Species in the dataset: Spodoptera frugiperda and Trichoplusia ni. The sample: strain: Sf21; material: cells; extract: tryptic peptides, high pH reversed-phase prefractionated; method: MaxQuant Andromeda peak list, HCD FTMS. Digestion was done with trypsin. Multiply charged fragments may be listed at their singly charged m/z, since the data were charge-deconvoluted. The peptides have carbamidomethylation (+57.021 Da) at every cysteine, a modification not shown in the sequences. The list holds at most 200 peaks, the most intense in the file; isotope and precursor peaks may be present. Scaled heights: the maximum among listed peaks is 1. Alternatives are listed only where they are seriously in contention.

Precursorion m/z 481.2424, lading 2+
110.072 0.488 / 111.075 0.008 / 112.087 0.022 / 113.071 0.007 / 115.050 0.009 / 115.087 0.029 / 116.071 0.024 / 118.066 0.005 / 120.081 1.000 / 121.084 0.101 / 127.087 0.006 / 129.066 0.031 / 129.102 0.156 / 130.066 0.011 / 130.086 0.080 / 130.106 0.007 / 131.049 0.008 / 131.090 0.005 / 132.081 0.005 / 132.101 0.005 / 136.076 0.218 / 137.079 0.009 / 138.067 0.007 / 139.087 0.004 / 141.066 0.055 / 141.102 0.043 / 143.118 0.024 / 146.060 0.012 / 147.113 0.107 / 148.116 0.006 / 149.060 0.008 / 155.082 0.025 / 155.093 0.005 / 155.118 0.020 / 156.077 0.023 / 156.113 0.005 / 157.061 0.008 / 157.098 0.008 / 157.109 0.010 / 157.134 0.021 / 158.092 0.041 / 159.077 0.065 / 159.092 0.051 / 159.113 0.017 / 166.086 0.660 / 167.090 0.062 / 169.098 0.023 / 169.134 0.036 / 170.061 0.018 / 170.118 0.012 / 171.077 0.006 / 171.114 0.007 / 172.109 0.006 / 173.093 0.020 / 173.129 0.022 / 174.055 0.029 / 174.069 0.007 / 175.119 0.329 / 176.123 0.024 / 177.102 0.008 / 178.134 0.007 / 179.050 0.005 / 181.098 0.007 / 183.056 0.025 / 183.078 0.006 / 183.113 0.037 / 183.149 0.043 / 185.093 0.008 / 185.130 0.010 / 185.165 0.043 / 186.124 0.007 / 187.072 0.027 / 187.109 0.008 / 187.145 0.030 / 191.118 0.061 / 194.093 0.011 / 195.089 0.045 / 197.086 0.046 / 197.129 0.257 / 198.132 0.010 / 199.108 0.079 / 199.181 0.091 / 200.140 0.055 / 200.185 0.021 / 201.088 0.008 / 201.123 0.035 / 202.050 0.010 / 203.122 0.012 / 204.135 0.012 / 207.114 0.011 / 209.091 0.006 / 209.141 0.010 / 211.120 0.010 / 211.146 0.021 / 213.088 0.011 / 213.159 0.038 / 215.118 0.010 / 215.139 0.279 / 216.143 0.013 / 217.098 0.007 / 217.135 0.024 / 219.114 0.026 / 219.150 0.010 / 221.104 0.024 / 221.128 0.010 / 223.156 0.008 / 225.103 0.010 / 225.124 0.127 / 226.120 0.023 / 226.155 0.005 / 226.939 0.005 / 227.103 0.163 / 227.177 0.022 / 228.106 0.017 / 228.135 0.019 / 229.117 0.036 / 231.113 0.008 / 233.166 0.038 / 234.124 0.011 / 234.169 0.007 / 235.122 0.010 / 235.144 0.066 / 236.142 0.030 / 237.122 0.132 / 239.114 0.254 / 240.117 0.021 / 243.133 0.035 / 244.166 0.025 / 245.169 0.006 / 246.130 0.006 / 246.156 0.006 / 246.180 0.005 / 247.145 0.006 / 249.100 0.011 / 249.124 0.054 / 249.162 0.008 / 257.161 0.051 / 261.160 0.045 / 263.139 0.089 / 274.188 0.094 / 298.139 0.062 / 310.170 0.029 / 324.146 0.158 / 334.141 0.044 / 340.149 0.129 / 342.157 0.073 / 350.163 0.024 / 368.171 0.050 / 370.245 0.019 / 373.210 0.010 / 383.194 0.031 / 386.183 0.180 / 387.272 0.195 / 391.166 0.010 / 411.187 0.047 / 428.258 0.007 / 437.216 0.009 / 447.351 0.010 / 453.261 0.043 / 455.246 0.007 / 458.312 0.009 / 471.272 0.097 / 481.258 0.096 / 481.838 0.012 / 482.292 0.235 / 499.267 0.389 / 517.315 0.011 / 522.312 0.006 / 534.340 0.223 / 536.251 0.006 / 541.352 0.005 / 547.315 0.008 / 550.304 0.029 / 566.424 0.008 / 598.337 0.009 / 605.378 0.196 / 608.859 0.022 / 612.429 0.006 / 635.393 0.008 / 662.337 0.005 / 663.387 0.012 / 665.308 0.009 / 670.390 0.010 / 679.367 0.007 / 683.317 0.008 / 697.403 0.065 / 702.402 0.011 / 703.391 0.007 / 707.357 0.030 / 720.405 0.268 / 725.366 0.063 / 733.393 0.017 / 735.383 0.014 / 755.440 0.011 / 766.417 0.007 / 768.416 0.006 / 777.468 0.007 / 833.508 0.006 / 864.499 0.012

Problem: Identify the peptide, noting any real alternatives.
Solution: HTFIPEAF (95%)

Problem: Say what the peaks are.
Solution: Imm-F (120.081), y1 (166.086), Imm-H (110.072), b4 (499.267), b2 (239.114), b3 (386.183), y2 (237.122), Imm-F M+1 (121.084), a4 (471.272), b6 (725.366), internal-PEA (298.139), y1 M+1 (167.090), b3-H2O (368.171), b6-H2O (707.357), y2-H2O (219.114), b2-H2O (221.104), b2 M+1 (240.117), a2 (211.120), Imm-H M+1 (111.075)

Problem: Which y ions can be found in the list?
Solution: y1 and y2.

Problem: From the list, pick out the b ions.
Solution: b2, b3, b4 and b6.